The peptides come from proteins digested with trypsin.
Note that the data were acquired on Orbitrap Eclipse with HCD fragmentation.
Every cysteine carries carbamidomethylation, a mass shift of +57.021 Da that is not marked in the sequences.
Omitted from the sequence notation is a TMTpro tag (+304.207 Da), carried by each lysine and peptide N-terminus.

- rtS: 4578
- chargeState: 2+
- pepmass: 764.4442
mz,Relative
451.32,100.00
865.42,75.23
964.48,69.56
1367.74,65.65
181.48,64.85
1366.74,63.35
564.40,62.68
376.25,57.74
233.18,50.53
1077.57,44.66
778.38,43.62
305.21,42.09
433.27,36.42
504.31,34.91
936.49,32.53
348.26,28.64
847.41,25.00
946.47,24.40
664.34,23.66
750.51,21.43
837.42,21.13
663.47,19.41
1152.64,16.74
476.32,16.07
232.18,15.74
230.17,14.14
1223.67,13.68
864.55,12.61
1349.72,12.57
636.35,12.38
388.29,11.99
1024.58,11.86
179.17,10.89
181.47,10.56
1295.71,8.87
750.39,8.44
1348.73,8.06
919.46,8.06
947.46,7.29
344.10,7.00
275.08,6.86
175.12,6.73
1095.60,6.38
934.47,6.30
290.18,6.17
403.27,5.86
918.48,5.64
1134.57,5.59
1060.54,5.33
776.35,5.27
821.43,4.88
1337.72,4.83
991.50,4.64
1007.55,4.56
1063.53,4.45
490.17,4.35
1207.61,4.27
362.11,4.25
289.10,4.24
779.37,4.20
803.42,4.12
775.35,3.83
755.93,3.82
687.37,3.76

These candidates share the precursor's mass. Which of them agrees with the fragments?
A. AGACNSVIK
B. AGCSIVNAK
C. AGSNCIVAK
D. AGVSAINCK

It is A, AGACNSVIK. For the b and y ions, the match counts are 15 for A, 6 for B, 6 for C and 6 for D.

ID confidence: secure
Matched peaks: 275.08 (internal-CN) | 289.10 (internal-GAC) | 305.21 (whole tag) | 344.10 (internal-CNS-H2O) | 348.26 (a(1)) | 362.11 (internal-CNS) | 376.25 (b(1)) | 433.27 (b(2)) | 451.32 (y(1)) | 476.32 (a(3)) | 504.31 (b(3)) | 564.40 (y(2)) | 636.35 (a(4)) | 663.47 (y(3)) | 664.34 (b(4)) | 750.39 (a(5)) | 750.51 (y(4)) | 755.93 (p-NH3++) | 778.38 (b(5)) | 837.42 (a(6)) | 847.41 (b(6)-H2O) | 864.55 (y(5)) | 865.42 (b(6)) | 936.49 (a(7)) | 946.47 (b(7)-H2O) | 947.46 (b(7)-NH3) | 964.48 (b(7)) | 1007.55 (y(6)-NH3) | 1024.58 (y(6)) | 1060.54 (b(8)-NH3) | 1077.57 (b(8)) | 1152.64 (y(8))